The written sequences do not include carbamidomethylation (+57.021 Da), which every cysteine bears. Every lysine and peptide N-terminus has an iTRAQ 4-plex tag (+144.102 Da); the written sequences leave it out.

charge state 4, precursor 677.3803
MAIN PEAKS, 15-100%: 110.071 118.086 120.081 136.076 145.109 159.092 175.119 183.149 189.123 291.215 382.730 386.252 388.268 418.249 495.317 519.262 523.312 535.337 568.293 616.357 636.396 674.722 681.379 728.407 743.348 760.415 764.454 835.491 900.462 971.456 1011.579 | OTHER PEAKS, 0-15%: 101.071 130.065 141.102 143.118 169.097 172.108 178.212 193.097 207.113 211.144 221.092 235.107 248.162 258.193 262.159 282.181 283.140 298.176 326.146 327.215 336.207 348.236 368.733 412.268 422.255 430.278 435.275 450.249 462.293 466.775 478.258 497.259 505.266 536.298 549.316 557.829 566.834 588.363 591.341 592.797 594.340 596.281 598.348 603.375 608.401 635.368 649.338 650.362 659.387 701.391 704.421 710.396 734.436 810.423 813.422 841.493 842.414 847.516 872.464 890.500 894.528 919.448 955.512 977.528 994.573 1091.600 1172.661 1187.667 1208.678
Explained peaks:
118.09 → y_1 +V
189.12 → y_2 +A
258.19 → b_1 +L
386.25 → b_2 +Q
523.31 → b_3 +H
262.16 → b_3++
636.40 → b_4 +I
764.45 → b_5 +Q
382.73 → b_5++
835.49 → b_6 +A
418.25 → b_6++
466.78 → b_7++ +P
566.83 → b_9++ +LS
710.40 → b_11++ +WT
894.53 → b_14++ +LVR
1011.58 → b_16++ +PH
674.72 → b_16+++
557.83 → b_9-H2O++
701.39 → b_11-H2O++
495.32 → a_3
608.40 → a_4
141.10 → int(AP-CO)
169.10 → int(AP)
183.15 → int(PL-CO)
193.10 → int(YG-CO)
207.11 → int(YA-CO)
211.14 → int(PL)
221.09 → int(YG)
235.11 → int(YA)
282.18 → int(APL)
298.18 → int(PLS)
450.25 → int(HIQA)
101.07 → immonium Q
110.07 → immonium H
136.08 → immonium Y
159.09 → immonium W
145.11 → cleaved tag
Rank 1: LQHIQAPLSWTLVRPHIYGYAV
Posterior probability: 99%
Runners-up: none found
Chemical formula: C126[13C]3H196N33[15N]O30
Calculated monoisotopic mass: 2705.4928 Da
Precursor mass error: -0.2 ppm
Bond coverage: 13 of 21
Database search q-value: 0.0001
Protein match: Methyltransferase like 7A1 (Tmt1a, Q8C6B0)
Organism: Mus musculus

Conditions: Organism: Mus musculus. Sample conditions: material: sperm; itraq mix: Cmtm4 knockout and wild type. Digested with trypsin. The measurements were made on Q Exactive.